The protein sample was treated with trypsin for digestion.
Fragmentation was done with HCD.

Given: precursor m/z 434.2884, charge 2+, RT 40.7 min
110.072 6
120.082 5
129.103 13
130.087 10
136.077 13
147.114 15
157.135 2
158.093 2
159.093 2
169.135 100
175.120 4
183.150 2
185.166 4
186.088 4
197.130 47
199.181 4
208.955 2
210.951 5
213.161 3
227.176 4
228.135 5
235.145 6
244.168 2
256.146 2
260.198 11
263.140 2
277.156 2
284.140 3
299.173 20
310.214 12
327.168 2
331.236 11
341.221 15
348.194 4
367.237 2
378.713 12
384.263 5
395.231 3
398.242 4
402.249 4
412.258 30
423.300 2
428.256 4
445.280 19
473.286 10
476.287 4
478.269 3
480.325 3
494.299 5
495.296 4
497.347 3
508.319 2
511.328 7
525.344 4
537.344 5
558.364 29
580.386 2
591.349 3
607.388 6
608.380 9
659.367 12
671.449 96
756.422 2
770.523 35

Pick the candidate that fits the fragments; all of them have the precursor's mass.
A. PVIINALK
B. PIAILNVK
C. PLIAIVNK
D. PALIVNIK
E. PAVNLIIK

A

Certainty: firm, 99%
Fragment assignments: 147.114 y1; 260.198 y2; 331.236 y3; 445.280 y4; 558.364 y5; 671.449 y6; 770.523 y7; 197.130 b2; 310.214 b3; 423.300 b4; 537.344 b5; 608.380 b6; 129.103 y1-H2O; 130.087 y1-NH3; 428.256 y4-NH3; 591.349 b6-NH3; 169.135 a2; 580.386 a6; 158.093 int. NA-CO; 185.166 int. VI-CO; 186.088 int. NA; 199.181 int. II-CO; 213.161 int. VI; 227.176 int. II; 228.135 int. IN; 299.173 int. INA; 341.221 int. IIN; 412.258 int. IINA